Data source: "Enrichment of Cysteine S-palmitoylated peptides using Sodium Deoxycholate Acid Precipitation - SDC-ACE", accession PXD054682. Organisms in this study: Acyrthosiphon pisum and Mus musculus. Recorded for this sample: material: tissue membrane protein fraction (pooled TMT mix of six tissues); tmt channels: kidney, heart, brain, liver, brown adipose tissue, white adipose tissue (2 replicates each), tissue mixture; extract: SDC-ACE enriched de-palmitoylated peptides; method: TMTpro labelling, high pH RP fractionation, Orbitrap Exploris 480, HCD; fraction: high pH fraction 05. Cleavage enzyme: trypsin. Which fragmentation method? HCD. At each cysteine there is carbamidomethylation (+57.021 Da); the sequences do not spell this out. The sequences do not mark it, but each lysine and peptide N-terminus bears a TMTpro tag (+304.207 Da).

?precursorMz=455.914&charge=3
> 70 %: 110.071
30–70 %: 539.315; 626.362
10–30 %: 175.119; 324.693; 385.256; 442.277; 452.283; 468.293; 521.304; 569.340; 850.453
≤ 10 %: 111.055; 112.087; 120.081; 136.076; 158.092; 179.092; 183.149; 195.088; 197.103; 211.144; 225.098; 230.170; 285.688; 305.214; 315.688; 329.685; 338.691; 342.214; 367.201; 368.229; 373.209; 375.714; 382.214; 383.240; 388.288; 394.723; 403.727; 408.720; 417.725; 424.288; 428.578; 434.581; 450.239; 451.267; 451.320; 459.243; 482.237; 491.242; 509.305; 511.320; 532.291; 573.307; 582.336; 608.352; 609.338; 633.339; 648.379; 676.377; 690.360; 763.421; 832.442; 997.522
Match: FSHGTM[+15.9949]PLR, probability 99%
Modified residues: oxidation on M6
Formula: C54[13C]7H97N15[15N]2O16S
Theoretical neutral mass: 1364.7195 Da
Intensity explained: 80%
Bond coverage: 7 of 8
Protein's organism: Mus musculus
Residues the ladder does not order: P7-L8
Peak assignments:
y1+: 175.119
y3+: 385.256
y4+: 532.291
y5+: 633.339
y6+: 690.360
b1+: 452.283
b2+: 539.315
b3+: 676.377
b3++: 338.691
b4++: 367.201
b5++: 417.725
b6++: 491.242
y1-NH3+: 158.092
y3-NH3+: 368.229
y4-CH4SO+: 468.293
y5-CH4SO+: 569.340
y6-CH4SO+: 626.362
y7-CH4SO+: 763.421
y8-CH4SO+: 850.453
b2-H2O+: 521.304
b3-H2O++: 329.685
b5-H2O++: 408.720
b6-H2O++: 482.237
a1+: 424.288
a2+: 511.320
a3+: 648.379
parent-CH4SO+++: 434.581
parent-NH3+++: 450.239
PL-CO internal: 183.149
HG internal: 195.088
SH-CO internal: 197.103
PL internal: 211.144
SH internal: 225.098
imm H: 110.071
imm R-NH3: 112.087
imm F: 120.081
tag ion: 305.214